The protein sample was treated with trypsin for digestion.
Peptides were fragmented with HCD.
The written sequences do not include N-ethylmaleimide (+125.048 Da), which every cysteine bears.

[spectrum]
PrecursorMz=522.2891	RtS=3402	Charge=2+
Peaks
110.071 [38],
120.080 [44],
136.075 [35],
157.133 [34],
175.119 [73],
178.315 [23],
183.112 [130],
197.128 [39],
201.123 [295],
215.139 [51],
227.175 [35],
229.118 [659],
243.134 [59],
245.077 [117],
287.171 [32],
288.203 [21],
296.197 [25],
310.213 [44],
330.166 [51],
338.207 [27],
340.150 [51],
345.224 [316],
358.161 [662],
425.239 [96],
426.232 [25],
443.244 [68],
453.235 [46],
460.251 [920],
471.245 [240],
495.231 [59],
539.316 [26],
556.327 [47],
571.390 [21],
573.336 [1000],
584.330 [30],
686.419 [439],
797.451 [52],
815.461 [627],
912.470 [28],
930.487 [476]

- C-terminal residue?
  R, arginine.

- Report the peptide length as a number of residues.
  Residue count: 9.

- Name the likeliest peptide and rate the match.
  LDELLN(deam)GIR
Match probability: 99%

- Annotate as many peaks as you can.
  {"175.12": "y1", "201.12": "a2", "215.14": "EL-CO internal", "227.18": "LL internal", "229.12": "b2", "243.13": "EL internal", "245.08": "DE internal", "287.17": "y5 2+", "288.20": "y2", "330.17": "a3", "340.15": "b3-H2O", "345.22": "y3", "358.16": "b3", "453.24": "b4-H2O", "460.25": "y4", "471.25": "b4", "573.34": "y5", "584.33": "b5", "686.42": "y6", "797.45": "y7-H2O", "815.46": "y7", "912.47": "y8-H2O", "930.49": "y8"}

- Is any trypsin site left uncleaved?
  There are none.

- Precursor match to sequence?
  Against the calculated m/z of 522.2902, the error is -2.1 ppm.